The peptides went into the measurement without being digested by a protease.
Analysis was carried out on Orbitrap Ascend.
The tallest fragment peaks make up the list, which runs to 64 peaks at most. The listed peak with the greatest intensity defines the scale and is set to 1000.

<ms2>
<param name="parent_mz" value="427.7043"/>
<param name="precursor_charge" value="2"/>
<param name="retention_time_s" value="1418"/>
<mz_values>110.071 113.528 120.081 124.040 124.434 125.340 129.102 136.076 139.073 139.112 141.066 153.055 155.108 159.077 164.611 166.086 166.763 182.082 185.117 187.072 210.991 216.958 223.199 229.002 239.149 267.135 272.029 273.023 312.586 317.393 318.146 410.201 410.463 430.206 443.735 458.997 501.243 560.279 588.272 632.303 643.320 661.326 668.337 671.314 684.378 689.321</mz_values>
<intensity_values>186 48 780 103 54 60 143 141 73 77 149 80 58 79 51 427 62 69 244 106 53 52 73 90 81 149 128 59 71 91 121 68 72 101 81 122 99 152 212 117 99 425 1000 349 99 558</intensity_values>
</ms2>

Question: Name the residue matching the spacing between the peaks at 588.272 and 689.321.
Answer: The gap equals 101.049 and corresponds to threonine (T), which has a residue mass of 101.048.

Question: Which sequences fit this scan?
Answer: GESRASTF
Reliability: confident, 99%
Other candidates: nothing close

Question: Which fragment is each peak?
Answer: 668.34 -> y6, 120.08 -> F immonium, 689.32 -> b7, 166.09 -> y1, 661.33 -> a7, 671.31 -> b7-18, 588.27 -> b6, 560.28 -> a6, 267.14 -> y2, 187.07 -> b2, 430.21 -> b4, 501.24 -> b5, 159.08 -> a2